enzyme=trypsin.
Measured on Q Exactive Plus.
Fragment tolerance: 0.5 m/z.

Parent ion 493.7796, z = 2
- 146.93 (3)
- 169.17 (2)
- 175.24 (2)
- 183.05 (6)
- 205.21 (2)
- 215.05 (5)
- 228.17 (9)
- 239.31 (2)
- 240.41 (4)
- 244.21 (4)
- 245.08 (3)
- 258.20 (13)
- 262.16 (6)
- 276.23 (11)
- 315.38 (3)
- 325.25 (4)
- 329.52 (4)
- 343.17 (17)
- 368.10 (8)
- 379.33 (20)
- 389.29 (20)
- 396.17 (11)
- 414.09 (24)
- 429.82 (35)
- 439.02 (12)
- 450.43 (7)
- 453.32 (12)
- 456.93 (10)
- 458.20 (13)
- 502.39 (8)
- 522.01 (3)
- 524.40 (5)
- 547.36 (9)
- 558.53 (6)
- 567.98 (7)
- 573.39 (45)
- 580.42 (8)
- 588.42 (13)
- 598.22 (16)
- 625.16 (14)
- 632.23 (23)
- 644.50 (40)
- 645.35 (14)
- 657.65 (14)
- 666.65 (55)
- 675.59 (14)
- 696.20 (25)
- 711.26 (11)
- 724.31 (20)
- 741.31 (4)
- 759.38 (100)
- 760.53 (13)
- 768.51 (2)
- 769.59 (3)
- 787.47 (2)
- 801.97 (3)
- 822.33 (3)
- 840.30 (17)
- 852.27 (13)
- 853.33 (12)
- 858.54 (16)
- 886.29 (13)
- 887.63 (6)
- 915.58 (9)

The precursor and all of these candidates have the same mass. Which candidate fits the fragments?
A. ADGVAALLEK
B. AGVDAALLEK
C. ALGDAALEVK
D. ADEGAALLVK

B, sequence AGVDAALLEK. How many b and y ions match? 14 for A, 17 for B, 7 for C and 5 for D.

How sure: secure, 99%
Peak assignments:
- 146.93: y1
- 276.23: y2
- 389.29: y3
- 502.39: y4
- 573.39: y5
- 644.50: y6
- 759.38: y7
- 858.54: y8
- 429.82: y8++
- 915.58: y9
- 458.20: y9++
- 228.17: b3
- 343.17: b4
- 414.09: b5
- 598.22: b7
- 711.26: b8
- 258.20: y2-H2O
- 741.31: y7-H2O
- 325.25: b4-H2O
- 396.17: b5-H2O
- 580.42: b7-H2O
- 822.33: b9-H2O
- 645.35: y6 13C
- 760.53: y7 13C